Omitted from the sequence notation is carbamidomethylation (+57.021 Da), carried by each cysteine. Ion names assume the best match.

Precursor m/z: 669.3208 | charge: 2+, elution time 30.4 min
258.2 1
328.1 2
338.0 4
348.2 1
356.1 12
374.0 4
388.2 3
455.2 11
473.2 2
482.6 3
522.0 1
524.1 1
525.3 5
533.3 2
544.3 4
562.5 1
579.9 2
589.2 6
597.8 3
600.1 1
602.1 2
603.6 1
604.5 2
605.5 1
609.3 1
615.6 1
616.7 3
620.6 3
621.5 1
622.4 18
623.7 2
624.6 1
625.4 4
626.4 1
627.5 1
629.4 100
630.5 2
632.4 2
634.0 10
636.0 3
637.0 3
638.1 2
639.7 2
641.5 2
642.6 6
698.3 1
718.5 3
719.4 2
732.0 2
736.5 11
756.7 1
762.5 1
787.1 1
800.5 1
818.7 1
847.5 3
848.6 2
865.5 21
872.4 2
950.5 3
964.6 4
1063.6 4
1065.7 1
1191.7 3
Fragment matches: [(388.2, "y3"), (525.3, "y4"), (622.4, "y5"), (736.5, "y6"), (865.5, "y7"), (964.6, "y8"), (597.8, "y10²⁺"), (374.0, "b3"), (473.2, "b4"), (950.5, "b8"), (1063.6, "b9"), (1191.7, "b10"), (604.5, "y5-H2O"), (718.5, "y6-H2O"), (847.5, "y7-H2O"), (356.1, "b3-H2O"), (455.2, "b4-H2O")]
Rank 1: (+27.99)-DETVENPHLQK, 0.90
Observed mass: 1336.627 Da

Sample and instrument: The study covers Mus musculus and Rattus norvegicus. Sample conditions: material: brain membrane fraction; treatment: affinity purification with anti-RTN4R; method: Orbitrap Elite, CID top10. Peptides were produced with trypsin as the protease. Low-resolution MS/MS; allow 0.5 m/z on fragment masses.